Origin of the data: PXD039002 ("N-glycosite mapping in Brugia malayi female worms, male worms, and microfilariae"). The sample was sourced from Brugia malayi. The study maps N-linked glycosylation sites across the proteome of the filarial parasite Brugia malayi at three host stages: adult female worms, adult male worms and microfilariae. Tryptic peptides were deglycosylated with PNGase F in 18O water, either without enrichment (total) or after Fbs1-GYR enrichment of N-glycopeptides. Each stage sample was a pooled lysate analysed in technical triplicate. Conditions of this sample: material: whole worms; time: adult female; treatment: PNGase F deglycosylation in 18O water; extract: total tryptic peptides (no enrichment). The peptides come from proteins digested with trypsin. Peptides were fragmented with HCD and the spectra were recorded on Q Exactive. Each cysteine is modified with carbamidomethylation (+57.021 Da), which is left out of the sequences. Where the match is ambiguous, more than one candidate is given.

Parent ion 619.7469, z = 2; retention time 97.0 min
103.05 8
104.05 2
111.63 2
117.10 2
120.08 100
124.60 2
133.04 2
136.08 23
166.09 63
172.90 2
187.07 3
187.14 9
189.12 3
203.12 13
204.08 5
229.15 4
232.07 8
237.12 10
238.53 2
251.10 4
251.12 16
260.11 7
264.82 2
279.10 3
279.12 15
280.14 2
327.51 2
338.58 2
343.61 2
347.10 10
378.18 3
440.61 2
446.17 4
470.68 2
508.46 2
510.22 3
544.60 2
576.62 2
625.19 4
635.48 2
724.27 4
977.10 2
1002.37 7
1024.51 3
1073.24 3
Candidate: FMVCADYDAF
Confidence: firm
Modifications: only the fixed ones | Theoretical neutral mass: 1237.4784 Da | Bond coverage: 5 of 9 | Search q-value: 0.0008 | Taxon: Brugia malayi | Precursor neutral mass: 1237.479 Da | Termini: one end was not made by the enzyme | Residues whose order the peaks leave open: F1-M2, C4-D6, Y7-D8
What each peak is: 166.09 y1 | 237.12 y2 | 279.12 b2 | 378.18 b3 | 724.27 b6 | 1002.37 b8 | 251.12 a2 | 187.07 internal-AD | 204.08 internal-CA-CO | 232.07 internal-CA | 251.10 internal-DY-CO | 260.11 internal-VC | 279.10 internal-DY | 347.10 internal-CAD | 446.17 internal-VCAD | 104.05 M immonium | 120.08 F immonium | 133.04 C(cam) immonium | 136.08 Y immonium